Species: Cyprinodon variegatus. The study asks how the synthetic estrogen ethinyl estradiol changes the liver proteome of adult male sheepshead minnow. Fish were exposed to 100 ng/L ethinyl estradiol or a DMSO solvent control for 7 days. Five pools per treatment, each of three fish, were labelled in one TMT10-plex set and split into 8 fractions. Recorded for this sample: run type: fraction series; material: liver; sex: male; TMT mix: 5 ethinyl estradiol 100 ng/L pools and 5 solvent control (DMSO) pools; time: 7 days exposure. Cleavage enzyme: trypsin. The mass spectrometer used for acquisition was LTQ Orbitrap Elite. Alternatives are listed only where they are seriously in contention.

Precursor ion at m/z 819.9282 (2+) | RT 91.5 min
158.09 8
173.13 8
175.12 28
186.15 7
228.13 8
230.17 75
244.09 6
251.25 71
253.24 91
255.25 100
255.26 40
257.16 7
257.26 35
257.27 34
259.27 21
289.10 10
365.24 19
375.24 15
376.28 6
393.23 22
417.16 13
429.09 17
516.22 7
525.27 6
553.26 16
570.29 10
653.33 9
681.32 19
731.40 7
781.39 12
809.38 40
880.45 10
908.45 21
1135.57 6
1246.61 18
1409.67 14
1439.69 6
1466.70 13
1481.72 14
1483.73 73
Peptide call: [+229.1629]-YC[+57.0215]QQVLNETVR
Conf.: confident, 99%
Next best: none
Calculated monoisotopic mass: 1637.8398 Da
Mass error: +1.2 ppm
Backbone bonds with an ion: 8 of 10
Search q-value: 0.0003
Observed mass: 1637.842 Da
Order not fixed by the main ion series: L6-N7, T9-V10
Peak assignments:
158.09	y(1)-NH3
175.12	y(1)
230.17	whole tag
257.16	y(2)-NH3
365.24	a(1)
375.24	y(3)
393.23	b(1)
417.16	internal-C[+57.0215]QQ
516.22	internal-C[+57.0215]QQV
525.27	a(2)
553.26	b(2)
653.33	a(3)
681.32	b(3)
731.40	y(6)
781.39	a(4)
809.38	b(4)
908.45	b(5)
1135.57	b(7)